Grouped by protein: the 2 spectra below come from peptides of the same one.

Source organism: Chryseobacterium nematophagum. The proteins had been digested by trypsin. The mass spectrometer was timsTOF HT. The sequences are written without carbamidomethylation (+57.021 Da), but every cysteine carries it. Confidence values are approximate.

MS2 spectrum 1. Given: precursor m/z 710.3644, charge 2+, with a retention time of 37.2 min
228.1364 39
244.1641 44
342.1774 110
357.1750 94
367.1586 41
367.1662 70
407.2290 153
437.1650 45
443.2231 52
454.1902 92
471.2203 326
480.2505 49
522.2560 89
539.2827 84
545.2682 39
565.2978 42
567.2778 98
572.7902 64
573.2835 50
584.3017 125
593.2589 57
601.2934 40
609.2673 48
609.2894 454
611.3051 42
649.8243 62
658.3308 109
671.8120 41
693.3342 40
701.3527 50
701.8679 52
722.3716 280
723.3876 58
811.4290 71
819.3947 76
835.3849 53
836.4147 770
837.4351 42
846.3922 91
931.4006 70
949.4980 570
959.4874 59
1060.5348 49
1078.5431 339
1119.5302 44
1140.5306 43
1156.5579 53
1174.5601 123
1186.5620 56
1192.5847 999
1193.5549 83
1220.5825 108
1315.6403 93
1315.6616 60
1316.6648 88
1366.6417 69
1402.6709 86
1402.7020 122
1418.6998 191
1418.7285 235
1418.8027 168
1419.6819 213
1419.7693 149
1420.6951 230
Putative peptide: NINEINISDYPK
Confidence: 99%
Marked peaks:
1192.5847  y10
836.4147  y7
949.4980  y8
609.2894  y5
1078.5431  y9
471.2203  b4
722.3716  y6
407.2290  y3
584.3017  b5
342.1774  b3
567.2778  b5-NH3
357.1750  int. INE
454.1902  b4-NH3
522.2560  y4
819.3947  y7-NH3
811.4290  b7
443.2231  a4
701.3527  precursor-H2O(2+)
1060.5348  y9-H2O
244.1641  y2
228.1364  b2

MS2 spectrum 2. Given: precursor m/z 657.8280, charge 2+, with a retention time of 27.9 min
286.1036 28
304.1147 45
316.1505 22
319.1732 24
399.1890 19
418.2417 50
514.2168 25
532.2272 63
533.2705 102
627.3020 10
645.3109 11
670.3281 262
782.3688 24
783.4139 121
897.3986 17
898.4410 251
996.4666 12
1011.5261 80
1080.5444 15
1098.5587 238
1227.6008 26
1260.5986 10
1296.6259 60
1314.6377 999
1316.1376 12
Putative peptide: SESIDIHDVSGR
Confidence: 90%
Marked peaks:
1314.6377  precursor
670.3281  y6
898.4410  y8
1098.5587  y10
783.4139  y7
533.2705  y5
1011.5261  y9
532.2272  b5
418.2417  y4
304.1147  b3
286.1036  b3-H2O
1227.6008  y11
514.2168  b5-H2O
782.3688  b7
319.1732  y3
316.1505  int. SID
399.1890  b4-H2O
897.3986  b8
1080.5444  y10-H2O
996.4666  b9
645.3109  b6
627.3020  b6-H2O

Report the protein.
T9SS C-terminal target domain-containing protein (D1632_14900, A0A3M7L9F9).

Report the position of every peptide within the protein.
SESIDIHDVSGR (271-282), NINEINISDYPK (292-303).

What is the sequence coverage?
In residues: 24 of 325, or 7%.